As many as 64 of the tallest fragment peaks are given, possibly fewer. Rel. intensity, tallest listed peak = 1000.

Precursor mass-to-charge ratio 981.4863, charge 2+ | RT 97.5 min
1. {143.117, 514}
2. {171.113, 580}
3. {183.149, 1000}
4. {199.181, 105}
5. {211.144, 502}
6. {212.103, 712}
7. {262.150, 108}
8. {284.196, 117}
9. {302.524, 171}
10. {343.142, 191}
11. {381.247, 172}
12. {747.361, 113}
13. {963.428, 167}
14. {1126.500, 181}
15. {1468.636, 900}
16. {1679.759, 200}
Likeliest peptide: AVLPLPNMYSELNEESR - 0.99
Mods: none; Theoretical neutral mass: 1960.9564 Da; Explained intensity: 92%
Matched peaks:
a(2)	143.12
b(2)	171.11
int. LP-CO	183.15
int. LP	211.14
int. PN	212.10
y(2)	262.15
b(3)	284.20
int. PNM	343.14
b(4)	381.25
y(6)	747.36
y(8)	963.43
y(9)	1126.50
y(12)	1468.64

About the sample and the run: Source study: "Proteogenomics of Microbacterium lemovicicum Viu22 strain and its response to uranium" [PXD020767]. Sample from Microbacterium sp. LEw-1055. Enzymatic digestion was performed using trypsin. The instrument in this experiment was Q Exactive HF.